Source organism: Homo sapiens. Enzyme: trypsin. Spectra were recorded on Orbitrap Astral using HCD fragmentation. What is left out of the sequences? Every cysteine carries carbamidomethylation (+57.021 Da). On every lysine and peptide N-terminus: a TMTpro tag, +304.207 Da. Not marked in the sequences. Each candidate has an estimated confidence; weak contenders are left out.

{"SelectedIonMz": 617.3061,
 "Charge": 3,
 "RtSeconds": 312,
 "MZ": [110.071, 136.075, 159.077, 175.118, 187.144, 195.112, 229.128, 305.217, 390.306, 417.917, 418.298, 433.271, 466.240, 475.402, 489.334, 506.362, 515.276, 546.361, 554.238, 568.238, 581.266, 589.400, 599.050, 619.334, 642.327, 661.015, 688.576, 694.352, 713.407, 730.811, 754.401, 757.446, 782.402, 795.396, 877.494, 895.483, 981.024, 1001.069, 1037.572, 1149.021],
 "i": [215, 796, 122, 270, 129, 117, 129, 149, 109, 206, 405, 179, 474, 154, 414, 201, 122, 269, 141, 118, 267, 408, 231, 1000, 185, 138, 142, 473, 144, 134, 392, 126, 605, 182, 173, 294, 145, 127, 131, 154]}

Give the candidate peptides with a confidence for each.
QGEYICTLDYQR, probability 99%

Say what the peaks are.
136.075 = imm. Y, 175.118 = y1, 433.271 = b1, 466.240 = y3, 581.266 = y4, 619.334 = b3, 694.352 = y5, 754.401 = a4, 782.402 = b4, 795.396 = y6, 895.483 = b5

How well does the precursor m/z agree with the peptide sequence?
Against the calculated m/z of 617.3073, the error is -2.0 ppm.

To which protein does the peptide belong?
Actin-binding LIM protein 2 (ABLIM2, Q6H8Q1), residues 66 to 77.

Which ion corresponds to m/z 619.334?
m/z 619.334 is labelled b3, which refers to the first 3 residues (QGE), charge 1+.